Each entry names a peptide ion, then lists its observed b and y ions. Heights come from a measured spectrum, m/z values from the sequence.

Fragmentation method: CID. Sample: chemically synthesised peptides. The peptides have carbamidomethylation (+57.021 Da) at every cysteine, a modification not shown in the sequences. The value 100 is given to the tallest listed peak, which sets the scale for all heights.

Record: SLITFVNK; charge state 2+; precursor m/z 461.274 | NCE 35
201.123 [34] [b2] | 261.156 [3] [y2] |
314.207 [17] [b3] | 360.224 [5] [y3] |
361.216 [11] [y6 2+] | 415.255 [6] [b4] |
507.293 [10] [y4] | 562.324 [2] [b5] |
608.340 [54] [y5] | 661.392 [3] [b6] |
721.424 [100] [y6] | 775.435 [2] [b7]

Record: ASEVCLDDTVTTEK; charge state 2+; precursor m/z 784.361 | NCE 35
276.155 [3] [y2] | 288.119 [6] [b3] |
377.203 [14] [y3] | 387.187 [14] [b4] |
478.251 [40] [y4] | 511.256 [1] [y9 2+] |
547.218 [10] [b5] | 577.319 [10] [y5] |
591.271 [7] [y10 2+] | 640.806 [12] [y11 2+] |
660.302 [17] [b6] | 678.367 [11] [y6] |
705.327 [9] [y12 2+] | 748.843 [4] [y13 2+] |
775.329 [49] [b7] | 793.394 [15] [y7] |
890.356 [9] [b8] | 908.421 [67] [y8] |
991.404 [8] [b9] | 1021.505 [50] [y9] |
1090.472 [18] [b10] | 1181.535 [100] [y10] |
1191.520 [10] [b11] | 1280.604 [19] [y11] |
1292.568 [3] [b12] | 1421.610 [4] [b13]

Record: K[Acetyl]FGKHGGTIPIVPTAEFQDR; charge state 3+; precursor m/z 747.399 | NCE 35
290.146 [3] [y2] | 318.181 [2] [b2] |
375.203 [2] [b3] | 428.227 [2] [b8 2+] |
482.230 [21] [y8 2+] | 484.769 [17] [b9 2+] |
531.764 [5] [y9 2+] | 533.296 [6] [b10 2+] |
565.273 [4] [y4] | 588.306 [1] [y10 2+] |
589.838 [19] [b11 2+] | 636.833 [36] [y11 2+] |
639.372 [87] [b12 2+] | 640.357 [23] [b5] |
687.898 [2] [b13 2+] | 693.375 [3] [y12 2+] |
694.315 [7] [y5] | 697.378 [2] [b6] |
738.422 [21] [b14 2+] | 754.399 [1] [b7] |
765.353 [7] [y6] | 773.941 [3] [b15 2+] |
838.462 [3] [b16 2+] | 855.447 [2] [b8] |
866.400 [5] [y7] | 933.497 [1] [y17 2+] |
962.008 [3] [y18 2+] | 963.453 [100] [y8] |
968.531 [41] [b9] | 976.025 [1] [b18 2+] |
1033.539 [3] [b19 2+] | 1035.542 [1] [y19 2+] |
1062.521 [8] [y9] | 1175.605 [2] [y10] |
1178.668 [3] [b11] | 1272.658 [19] [y11] |
1277.736 [13] [b12]

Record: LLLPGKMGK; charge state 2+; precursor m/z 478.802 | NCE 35
227.175 [48] [b2] | 309.176 [4] [y6 2+] |
335.175 [1] [y3] | 340.259 [18] [b3] |
365.718 [36] [y7 2+] | 422.260 [3] [y8 2+] |
520.291 [2] [y5] | 617.344 [100] [y6] |
730.428 [34] [y7]

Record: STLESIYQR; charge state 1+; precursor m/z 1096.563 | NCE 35
431.214 [6] [b4] | 466.241 [11] [y3] |
518.246 [3] [b5] | 579.325 [4] [y4] |
631.330 [3] [b6] | 666.357 [100] [y5] |
794.393 [2] [b7] | 795.400 [5] [y6] |
908.484 [5] [y7] | 1009.531 [1] [y8]

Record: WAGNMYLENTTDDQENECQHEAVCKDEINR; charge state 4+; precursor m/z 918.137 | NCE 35
402.246 [2] [y3] | 411.868 [2] [y10 3+] |
429.188 [3] [b4] | 467.724 [2] [y7 2+] |
517.258 [2] [y8 2+] | 531.289 [4] [y4] |
552.777 [3] [y9 2+] | 553.584 [2] [y13 3+] |
560.229 [3] [b5] | 617.298 [2] [y10 2+] |
634.612 [7] [y15 3+] | 646.315 [4] [y5] |
685.828 [1] [y11 2+] | 720.313 [3] [y17 3+] |
723.292 [4] [b6] | 749.857 [1] [y12 2+] |
758.655 [3] [y18 3+] | 774.410 [3] [y6] |
796.997 [7] [y19 3+] | 829.872 [4] [y13 2+] |
830.680 [8] [y20 3+] | 836.376 [2] [b7] |
864.363 [7] [y21 3+] | 894.394 [5] [y14 2+] |
902.377 [15] [y22 3+] | 934.441 [6] [y7] |
945.391 [26] [y23 3+] | 951.415 [14] [y15 2+] |
965.419 [2] [b8] | 983.086 [36] [y24 3+] |
1008.745 [1] [b25 3+] | 1015.936 [13] [y16 2+] |
1033.510 [2] [y8] | 1037.440 [71] [y25 3+] |
1047.087 [2] [b26 3+] | 1079.462 [1] [b9] |
1079.966 [11] [y17 2+] | 1081.120 [22] [y26 3+] |
1104.547 [1] [y9] | 1119.135 [10] [y27 3+] |
1127.796 [3] [b28 3+] | 1138.142 [100] [y28 3+] |
1161.821 [19] [y29 3+] | 1165.810 [3] [b29 3+] |
1180.509 [1] [b10] | 1194.993 [17] [y19 2+] |
1245.516 [9] [y20 2+] | 1296.040 [4] [y21 2+] |
1353.062 [7] [y22 2+] | 1396.584 [1] [b12] |
1417.583 [3] [y23 2+] | 1474.125 [2] [y24 2+]

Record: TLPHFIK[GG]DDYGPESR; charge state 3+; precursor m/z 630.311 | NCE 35
215.139 [8] [b2] | 244.627 [3] [y4 2+] |
262.151 [5] [y2] | 354.669 [4] [y6 2+] |
449.251 [2] [b4] | 476.274 [5] [b7 2+] |
488.246 [22] [y4] | 533.788 [4] [b8 2+] |
545.268 [51] [y5] | 590.765 [7] [y9 2+] |
591.301 [27] [b9 2+] | 596.319 [3] [b5] |
647.307 [2] [y10 2+] | 672.833 [19] [b10 2+] |
701.344 [13] [b11 2+] | 708.331 [24] [y6] |
709.403 [15] [b6] | 720.841 [10] [y11 2+] |
749.870 [1] [b12 2+] | 789.371 [4] [y12 2+] |
814.391 [8] [b13 2+] | 823.358 [9] [y7] |
837.897 [100] [y13 2+] | 857.907 [2] [b14 2+] |
938.385 [8] [y8] | 1181.595 [1] [b9]

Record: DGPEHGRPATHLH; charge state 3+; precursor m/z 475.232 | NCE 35
156.077 [27] [y1] | 269.161 [9] [y2] |
375.170 [14] [b7 2+] | 444.744 [45] [y8 2+] |
513.273 [36] [y9 2+] | 536.210 [9] [b5] |
577.794 [41] [y10 2+] | 578.305 [64] [y5] |
626.321 [41] [y11 2+] | 634.810 [100] [b12 2+] |
675.357 [9] [y6]

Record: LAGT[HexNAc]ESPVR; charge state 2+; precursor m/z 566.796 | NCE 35
175.119 [13] [y1] | 185.128 [67] [b2] |
242.150 [20] [b3] | 371.240 [53] [y3] |
458.272 [93] [y4] | 474.735 [47] [y7 2+] |
510.254 [13] [y8 2+] | 546.277 [20] [b4] |
587.315 [87] [y5] | 675.320 [33] [b5] |
891.442 [87] [y6] | 948.463 [100] [y7] |
958.473 [7] [b8]

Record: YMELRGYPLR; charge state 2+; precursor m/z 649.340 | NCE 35
295.111 [5] [b2] | 381.224 [3] [y6 2+] |
385.256 [14] [y3] | 424.154 [7] [b3] |
437.767 [100] [y7 2+] | 502.288 [5] [y8 2+] |
505.742 [2] [b8 2+] | 537.238 [2] [b4] |
548.319 [9] [y4] | 567.808 [5] [y9 2+] |
605.341 [42] [y5] | 693.339 [15] [b5] |
750.360 [4] [b6] | 913.424 [29] [b7] |
1010.476 [2] [b8] | 1123.560 [46] [b9]